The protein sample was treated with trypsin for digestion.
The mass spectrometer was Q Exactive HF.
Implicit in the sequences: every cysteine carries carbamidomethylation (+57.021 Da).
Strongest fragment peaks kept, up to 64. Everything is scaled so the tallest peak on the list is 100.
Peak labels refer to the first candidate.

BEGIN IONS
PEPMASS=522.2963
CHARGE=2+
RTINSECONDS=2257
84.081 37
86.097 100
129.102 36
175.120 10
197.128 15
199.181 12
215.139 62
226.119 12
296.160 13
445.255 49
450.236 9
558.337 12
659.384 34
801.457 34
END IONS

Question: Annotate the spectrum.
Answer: 175.120 -> y(1) +R, 445.255 -> y(4) +GVN, 558.337 -> y(5) +L, 659.384 -> y(6) +T, 801.457 -> y(8) +AA, 296.160 -> b(3)-H2O, 215.139 -> a(2), 86.097 -> imm(L/I)

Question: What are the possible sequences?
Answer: ELAATLGVNR
Est. probability: 0.99

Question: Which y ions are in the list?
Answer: y1, y4, y5, y6 and y8.

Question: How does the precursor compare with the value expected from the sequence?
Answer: A theoretical m/z of 522.2958 puts the error at +0.9 ppm.